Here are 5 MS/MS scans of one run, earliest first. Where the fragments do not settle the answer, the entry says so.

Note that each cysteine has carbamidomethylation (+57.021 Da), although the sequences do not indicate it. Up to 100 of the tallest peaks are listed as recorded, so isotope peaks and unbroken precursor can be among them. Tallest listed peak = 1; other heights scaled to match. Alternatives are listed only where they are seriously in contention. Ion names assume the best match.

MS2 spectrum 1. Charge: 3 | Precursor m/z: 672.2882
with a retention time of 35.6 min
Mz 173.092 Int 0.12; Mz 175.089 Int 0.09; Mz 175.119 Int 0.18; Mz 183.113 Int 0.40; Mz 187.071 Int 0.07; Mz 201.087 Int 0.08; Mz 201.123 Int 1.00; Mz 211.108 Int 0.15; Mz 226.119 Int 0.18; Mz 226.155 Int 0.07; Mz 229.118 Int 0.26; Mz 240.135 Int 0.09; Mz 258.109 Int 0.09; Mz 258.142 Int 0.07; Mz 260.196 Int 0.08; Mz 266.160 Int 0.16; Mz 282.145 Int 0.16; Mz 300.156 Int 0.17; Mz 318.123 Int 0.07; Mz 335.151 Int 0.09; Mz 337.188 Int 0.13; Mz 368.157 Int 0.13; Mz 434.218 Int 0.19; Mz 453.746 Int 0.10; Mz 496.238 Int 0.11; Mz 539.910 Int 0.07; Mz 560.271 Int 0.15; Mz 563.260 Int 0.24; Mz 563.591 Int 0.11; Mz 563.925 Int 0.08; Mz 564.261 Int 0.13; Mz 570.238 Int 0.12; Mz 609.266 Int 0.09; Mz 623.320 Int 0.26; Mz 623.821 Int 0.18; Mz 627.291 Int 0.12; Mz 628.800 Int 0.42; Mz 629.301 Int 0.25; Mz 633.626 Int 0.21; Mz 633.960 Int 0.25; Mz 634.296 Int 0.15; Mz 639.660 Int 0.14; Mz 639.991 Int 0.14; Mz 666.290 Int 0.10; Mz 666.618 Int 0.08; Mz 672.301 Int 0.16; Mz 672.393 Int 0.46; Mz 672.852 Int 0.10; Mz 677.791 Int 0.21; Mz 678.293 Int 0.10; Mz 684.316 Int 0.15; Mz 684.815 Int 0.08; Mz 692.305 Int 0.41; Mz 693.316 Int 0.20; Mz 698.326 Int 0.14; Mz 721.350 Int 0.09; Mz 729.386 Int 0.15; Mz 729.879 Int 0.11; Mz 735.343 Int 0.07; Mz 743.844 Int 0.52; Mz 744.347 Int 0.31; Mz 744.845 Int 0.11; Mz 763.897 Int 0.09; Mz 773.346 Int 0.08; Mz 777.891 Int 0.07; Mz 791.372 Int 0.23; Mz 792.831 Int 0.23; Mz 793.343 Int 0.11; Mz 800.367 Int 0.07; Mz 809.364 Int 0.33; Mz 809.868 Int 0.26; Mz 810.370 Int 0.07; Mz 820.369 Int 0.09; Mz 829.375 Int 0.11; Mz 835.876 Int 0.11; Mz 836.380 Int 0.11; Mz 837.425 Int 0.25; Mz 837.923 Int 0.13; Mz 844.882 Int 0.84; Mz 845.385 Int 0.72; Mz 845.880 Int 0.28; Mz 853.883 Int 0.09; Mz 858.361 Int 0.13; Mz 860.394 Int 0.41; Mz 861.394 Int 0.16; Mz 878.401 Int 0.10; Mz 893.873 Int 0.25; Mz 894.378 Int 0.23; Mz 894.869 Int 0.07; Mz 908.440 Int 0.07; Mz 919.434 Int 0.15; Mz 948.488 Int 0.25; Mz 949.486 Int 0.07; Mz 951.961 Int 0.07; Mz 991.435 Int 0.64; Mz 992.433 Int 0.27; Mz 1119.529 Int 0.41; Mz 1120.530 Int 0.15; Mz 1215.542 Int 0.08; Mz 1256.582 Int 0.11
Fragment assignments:
175.12 y1
201.12 a2
211.11 b2-18
229.12 b2
266.16 internal HK
282.15 b3-18
300.16 b3
318.12 y2-17
335.15 y2
368.16 internal TEH
434.22 y3
560.27 y9-98(2+)
563.26 y4
564.26 y4 isotope
609.27 y9(2+)
628.80 y10-98(2+)
629.30 y10-98(2+) isotope
666.29 prec-18(3+)
666.62 prec-18(3+) isotope
677.79 y10(2+)
678.29 y10(2+) isotope
692.31 y5
743.84 y12-98(2+)
744.35 y12-98(2+) isotope
744.85 y12-98(2+) 2nd isotope
791.37 y6
792.83 y12(2+)
809.36 y13-98(2+)
809.87 y13-98(2+) isotope
810.37 y13-98(2+) 2nd isotope
844.88 y14-98(2+)
845.39 y14-98(2+) isotope
845.88 y14-98(2+) 2nd isotope
858.36 y13(2+)
860.39 y7-98
861.39 y7-98 isotope
893.87 y14(2+)
894.38 y14(2+) isotope
908.44 b8-18
991.44 y8-98
992.43 y8-98 isotope
1119.53 y9-98
1120.53 y9-98 isotope
1256.58 y10-98
ID: EVAMTEHKMS[Phospho]VEEVCR
Confidence: confident
Precursor error: +3.4 ppm
Species: Mus musculus

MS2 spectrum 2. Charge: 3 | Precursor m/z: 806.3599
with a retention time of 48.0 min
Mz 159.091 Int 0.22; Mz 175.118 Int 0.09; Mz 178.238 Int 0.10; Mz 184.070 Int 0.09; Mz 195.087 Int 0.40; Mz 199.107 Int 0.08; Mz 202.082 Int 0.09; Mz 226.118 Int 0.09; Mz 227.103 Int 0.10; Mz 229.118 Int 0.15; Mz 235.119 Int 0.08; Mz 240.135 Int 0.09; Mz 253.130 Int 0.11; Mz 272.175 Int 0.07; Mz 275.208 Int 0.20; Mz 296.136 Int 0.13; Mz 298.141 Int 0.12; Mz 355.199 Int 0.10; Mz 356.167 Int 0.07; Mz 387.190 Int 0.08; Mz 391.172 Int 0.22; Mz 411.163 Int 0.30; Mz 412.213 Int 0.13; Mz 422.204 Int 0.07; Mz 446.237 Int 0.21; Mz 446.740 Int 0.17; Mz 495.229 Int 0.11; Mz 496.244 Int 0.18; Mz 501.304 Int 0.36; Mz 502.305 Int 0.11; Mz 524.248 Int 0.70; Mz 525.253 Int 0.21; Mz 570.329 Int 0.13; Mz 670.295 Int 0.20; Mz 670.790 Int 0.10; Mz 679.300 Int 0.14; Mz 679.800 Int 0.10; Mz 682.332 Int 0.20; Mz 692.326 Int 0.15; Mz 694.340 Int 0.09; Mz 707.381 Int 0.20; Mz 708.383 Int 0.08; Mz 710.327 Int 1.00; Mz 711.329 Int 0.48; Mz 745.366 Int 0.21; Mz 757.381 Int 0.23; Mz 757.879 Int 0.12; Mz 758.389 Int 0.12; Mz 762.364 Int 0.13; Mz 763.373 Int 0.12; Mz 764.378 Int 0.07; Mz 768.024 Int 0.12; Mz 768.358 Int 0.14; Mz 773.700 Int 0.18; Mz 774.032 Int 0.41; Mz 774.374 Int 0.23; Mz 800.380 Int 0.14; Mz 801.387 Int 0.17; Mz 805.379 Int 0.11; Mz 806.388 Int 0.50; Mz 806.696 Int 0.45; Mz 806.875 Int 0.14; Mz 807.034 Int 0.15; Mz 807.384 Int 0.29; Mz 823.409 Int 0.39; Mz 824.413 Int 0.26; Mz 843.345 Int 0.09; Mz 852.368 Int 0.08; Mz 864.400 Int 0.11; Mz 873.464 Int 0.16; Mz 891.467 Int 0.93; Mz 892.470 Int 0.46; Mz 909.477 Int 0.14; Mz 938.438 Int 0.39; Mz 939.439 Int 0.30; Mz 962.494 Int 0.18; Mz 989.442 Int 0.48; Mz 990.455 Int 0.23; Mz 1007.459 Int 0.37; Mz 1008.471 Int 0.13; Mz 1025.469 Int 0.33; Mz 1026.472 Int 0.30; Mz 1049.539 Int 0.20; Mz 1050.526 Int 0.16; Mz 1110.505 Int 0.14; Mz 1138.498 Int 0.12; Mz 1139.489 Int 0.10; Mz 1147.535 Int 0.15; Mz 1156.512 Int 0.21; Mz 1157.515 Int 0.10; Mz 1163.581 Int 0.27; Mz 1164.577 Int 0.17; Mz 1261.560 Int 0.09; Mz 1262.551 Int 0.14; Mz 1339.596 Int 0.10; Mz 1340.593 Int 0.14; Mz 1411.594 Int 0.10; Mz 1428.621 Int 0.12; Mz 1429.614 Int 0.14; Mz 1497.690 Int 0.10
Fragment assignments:
159.09 immonium W
195.09 b2
199.11 internal PE-28
202.08 internal NS
227.10 internal PE
229.12 internal DL
275.21 y2
296.14 b3
355.20 internal PEK
387.19 internal GTDL
411.16 b4
412.21 b7(2+)
446.24 y8-98(2+)
446.74 y8-98(2+) isotope
495.23 y8(2+)
501.30 y4
502.31 y4 isotope
524.25 b5
525.25 b5 isotope
570.33 y5-98
670.30 b12-18(2+)
679.30 b12(2+)
679.80 b12(2+) isotope
682.33 a6
692.33 b6-18
707.38 y6-98
708.38 y6-98 isotope
710.33 b6
711.33 b6 isotope
773.70 prec-98(3+)
774.03 prec-98(3+) isotope
774.37 prec-98(3+) 2nd isotope
823.41 b7
824.41 b7 isotope
891.47 y8-98
892.47 y8-98 isotope
938.44 b8
939.44 b8 isotope
989.44 y8
1007.46 b9-18
1025.47 b9
1026.47 b9 isotope
1049.54 y10-98
1138.50 b10-18
1156.51 b10
1157.52 b10 isotope
1163.58 y11-98
1164.58 y11-98 isotope
1261.56 y11
1411.59 b13-17
1428.62 b13
1429.61 b13 isotope
ID: HGTDLWIDSMNSAPSHS[Phospho]PEKK
Confidence: confident
Precursor error: +2.5 ppm
Species: Mus musculus

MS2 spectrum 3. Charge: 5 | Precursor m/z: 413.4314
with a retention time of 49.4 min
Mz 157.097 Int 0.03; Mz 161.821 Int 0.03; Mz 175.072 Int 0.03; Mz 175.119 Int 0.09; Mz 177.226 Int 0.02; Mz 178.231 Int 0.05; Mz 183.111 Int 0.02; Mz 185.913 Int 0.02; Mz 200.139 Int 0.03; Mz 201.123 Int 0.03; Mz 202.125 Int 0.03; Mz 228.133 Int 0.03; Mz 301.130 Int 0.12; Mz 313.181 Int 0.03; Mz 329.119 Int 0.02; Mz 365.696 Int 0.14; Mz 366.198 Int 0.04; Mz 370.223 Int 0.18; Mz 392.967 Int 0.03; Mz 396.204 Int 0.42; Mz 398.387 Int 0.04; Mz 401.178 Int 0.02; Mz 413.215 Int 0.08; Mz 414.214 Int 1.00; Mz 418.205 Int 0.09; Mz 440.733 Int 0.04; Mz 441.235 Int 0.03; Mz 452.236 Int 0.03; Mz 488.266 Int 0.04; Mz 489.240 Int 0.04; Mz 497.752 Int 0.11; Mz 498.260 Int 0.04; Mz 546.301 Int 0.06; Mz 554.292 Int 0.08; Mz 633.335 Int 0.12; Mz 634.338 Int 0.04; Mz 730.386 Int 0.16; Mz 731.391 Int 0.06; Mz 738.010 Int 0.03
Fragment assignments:
175.12 y1
201.12 a2
365.70 y6(2+)
366.20 y6(2+) isotope
401.18 y3-17
418.21 y3
440.73 b8(2+)
441.24 b8(2+) isotope
488.27 b9-18(2+)
546.30 y4
554.29 b10(2+)
633.34 y5
634.34 y5 isotope
730.39 y6
731.39 y6 isotope
ID: LDSGKELHINLIPSKQDR
Confidence: fairly confident
Precursor error: +1.7 ppm
Species: Mus musculus

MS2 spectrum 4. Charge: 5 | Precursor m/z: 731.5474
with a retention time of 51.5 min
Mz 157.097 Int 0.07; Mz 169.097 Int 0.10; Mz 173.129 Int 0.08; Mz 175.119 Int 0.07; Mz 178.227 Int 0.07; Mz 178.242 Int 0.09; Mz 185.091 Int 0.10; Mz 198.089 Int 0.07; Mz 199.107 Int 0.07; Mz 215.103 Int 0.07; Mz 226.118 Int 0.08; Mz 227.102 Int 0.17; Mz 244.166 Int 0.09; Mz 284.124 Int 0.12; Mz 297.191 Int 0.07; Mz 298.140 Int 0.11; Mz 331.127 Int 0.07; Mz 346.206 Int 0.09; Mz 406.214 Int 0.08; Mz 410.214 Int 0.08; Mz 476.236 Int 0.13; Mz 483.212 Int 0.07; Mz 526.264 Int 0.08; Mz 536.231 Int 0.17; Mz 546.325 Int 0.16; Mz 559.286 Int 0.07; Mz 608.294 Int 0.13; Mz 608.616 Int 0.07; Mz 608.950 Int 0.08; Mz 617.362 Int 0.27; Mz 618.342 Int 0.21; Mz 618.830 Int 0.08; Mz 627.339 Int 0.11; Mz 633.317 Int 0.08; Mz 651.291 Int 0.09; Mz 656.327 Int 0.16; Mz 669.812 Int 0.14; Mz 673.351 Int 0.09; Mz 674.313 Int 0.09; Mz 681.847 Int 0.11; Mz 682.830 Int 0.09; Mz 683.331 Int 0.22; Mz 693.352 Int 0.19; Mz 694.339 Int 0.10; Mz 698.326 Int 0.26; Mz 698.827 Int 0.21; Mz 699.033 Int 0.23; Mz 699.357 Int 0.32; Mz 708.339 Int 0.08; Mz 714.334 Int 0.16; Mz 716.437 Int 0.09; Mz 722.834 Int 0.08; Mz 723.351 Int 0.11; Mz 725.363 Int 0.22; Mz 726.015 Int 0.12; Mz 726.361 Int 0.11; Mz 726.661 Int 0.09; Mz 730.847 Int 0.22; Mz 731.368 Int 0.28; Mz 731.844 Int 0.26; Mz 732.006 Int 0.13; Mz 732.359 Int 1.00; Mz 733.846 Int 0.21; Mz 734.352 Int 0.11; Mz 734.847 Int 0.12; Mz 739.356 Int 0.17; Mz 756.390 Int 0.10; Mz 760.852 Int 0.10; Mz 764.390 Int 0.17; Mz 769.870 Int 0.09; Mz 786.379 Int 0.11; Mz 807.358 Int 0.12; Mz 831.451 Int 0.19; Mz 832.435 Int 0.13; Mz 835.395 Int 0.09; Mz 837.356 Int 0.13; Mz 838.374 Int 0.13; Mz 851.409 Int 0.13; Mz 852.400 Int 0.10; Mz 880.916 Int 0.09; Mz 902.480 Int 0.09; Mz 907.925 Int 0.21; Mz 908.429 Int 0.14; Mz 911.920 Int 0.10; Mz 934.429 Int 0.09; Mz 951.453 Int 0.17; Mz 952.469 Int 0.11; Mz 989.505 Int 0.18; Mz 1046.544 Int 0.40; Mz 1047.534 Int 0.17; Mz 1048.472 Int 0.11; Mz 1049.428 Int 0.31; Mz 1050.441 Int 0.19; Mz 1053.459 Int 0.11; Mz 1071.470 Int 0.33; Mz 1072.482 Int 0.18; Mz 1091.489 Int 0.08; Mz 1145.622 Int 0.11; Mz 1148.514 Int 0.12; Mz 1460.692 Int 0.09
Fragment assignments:
175.12 y1
226.12 internal GAP
284.12 internal PEG
331.13 internal GEGS
536.23 y10(2+)
608.29 y19(3+)
651.29 y6
669.81 y13(2+)
681.85 b12(2+)
698.33 y14(2+)
698.83 y14(2+) isotope
733.85 y15(2+)
734.35 y15(2+) isotope
734.85 y15(2+) 2nd isotope
739.36 b13(2+)
760.85 y16-17(2+)
837.36 y8
852.40 b15(2+)
880.92 b16(2+)
907.93 b17-17(2+)
908.43 b17-17(2+) isotope
911.92 y19(2+)
1053.46 y10-18
1071.47 y10
1072.48 y10 isotope
1460.69 b13-17
ID: QRS[Phospho]LEKGPSLSVDPEGAPSTAAGPGLPHGEGSTACR
Confidence: tentative
Runners-up: QRSLEKGPS[Phospho]LSVDPEGAPSTAAGPGLPHGEGSTACR - doubtful; QRSLEKGPSLS[Phospho]VDPEGAPSTAAGPGLPHGEGSTACR - doubtful
Same sequence; the site is what is uncertain.
Species: Mus musculus

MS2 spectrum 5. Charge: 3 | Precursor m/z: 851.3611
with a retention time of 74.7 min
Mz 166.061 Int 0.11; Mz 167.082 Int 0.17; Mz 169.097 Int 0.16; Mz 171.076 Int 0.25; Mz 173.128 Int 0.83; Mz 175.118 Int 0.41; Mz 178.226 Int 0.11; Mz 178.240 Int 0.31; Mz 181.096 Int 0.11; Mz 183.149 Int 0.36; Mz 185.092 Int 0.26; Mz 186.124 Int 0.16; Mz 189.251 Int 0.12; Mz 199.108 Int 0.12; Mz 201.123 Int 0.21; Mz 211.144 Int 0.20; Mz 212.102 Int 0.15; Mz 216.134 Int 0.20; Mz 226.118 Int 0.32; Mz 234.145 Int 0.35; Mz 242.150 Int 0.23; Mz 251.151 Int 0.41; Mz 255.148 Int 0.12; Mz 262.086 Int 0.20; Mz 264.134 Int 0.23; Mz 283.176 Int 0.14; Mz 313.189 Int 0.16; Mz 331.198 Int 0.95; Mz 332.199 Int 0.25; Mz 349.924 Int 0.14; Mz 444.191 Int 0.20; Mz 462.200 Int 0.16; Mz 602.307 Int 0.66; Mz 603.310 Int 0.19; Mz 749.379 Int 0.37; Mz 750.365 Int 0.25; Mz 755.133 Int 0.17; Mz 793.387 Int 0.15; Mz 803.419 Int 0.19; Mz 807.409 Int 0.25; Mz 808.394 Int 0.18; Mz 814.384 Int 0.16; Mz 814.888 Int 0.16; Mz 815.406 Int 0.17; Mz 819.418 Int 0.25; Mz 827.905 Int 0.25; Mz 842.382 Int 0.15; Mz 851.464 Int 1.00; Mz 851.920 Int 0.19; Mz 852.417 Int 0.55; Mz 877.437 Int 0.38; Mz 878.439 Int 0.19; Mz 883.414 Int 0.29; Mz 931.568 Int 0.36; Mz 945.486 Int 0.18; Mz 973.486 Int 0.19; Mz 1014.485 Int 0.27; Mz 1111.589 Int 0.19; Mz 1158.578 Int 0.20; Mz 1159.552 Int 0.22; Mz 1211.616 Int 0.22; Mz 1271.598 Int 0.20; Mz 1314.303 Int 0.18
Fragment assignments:
173.13 a2
175.12 y1
201.12 b2
444.19 b4-18
462.20 b4
602.31 y5
603.31 y5 isotope
749.38 y6
877.44 y7
878.44 y7 isotope
1014.49 y8
ID: SICTLQITDTT[Phospho]GS[Phospho]HQFPAMQR
Confidence: doubtful
Runners-up: SICTLQITDT[Phospho]TGS[Phospho]HQFPAMQR - doubtful; SICTLQITDT[Phospho]T[Phospho]GSHQFPAMQR - doubtful; SICTLQIT[Phospho]DT[Phospho]TGSHQFPAMQR - doubtful
Same sequence; the site is what is uncertain.

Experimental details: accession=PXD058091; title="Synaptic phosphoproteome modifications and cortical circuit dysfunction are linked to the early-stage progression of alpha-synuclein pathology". Species sampled: Mus musculus. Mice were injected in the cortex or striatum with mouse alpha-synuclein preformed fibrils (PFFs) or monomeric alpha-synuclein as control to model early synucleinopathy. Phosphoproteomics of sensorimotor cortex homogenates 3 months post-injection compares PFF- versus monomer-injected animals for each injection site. Conditions of this sample: strain: C57; material: sensorimotor cortex homogenate; treatment: alpha-synuclein preformed fibrils; time: 3 months post-injection; extract: phosphopeptide enrichment (PolyMAC). The protease here was trypsin. MS2 spectra: HCD, acquired on Orbitrap Fusion Lumos.